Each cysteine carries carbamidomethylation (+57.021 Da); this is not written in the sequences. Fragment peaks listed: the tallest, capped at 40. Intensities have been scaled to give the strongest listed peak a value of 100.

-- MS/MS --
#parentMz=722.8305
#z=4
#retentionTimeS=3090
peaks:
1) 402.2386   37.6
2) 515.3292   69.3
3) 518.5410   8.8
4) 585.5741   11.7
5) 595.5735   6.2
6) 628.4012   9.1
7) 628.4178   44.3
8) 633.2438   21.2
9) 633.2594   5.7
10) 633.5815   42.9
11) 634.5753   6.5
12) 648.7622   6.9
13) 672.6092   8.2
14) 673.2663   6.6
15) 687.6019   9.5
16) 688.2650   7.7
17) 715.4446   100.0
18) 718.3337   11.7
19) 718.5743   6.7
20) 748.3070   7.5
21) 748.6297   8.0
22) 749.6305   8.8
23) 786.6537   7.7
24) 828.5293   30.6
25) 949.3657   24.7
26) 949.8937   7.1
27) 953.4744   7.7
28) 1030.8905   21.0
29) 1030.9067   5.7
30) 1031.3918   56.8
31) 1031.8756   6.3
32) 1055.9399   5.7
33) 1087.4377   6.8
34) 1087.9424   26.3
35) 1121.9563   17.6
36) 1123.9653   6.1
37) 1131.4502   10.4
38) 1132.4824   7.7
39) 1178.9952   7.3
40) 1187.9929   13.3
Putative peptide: CCTKPESERM(+15.99)PCTEDYLSLILNR
Confidence: 0.90
PTMs: oxidation on M10
Calculated mass: 2887.2973 Da
Protein: Albumin (ALB, P02769)
Protein positions: 460-482
Neutral mass: 2887.293 Da
Fragment assignments: 715.4446 y6; 515.3292 y4; 628.4178 y5; 633.5815 b15+++ iso1; 402.2386 y3; 828.5293 y7; 949.3657 b15++; 633.2438 b15+++; 1030.8905 b16++; 1121.9563 b18-H2O++; 718.3337 precursor-H2O++++; 1131.4502 b9-NH3; 687.6019 b16+++; 688.2650 b11-NH3++; 1178.9952 b19-NH3++; 1087.4377 b17++; 718.5743 precursor-NH3++++

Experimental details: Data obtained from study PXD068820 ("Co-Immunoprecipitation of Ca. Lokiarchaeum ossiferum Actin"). The sample was sourced from Candidatus Lokiarchaeum ossiferum. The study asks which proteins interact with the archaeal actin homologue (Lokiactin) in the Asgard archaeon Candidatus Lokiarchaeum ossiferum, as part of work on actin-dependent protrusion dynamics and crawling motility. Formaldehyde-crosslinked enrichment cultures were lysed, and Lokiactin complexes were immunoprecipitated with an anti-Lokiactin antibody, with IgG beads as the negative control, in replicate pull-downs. Sample details: material: formaldehyde-crosslinked cell lysate; treatment: anti-Lokiactin antibody pull-down; extract: immunoprecipitation, on-bead digest. For digestion, trypsin was used. Instrument of acquisition: timsTOF HT.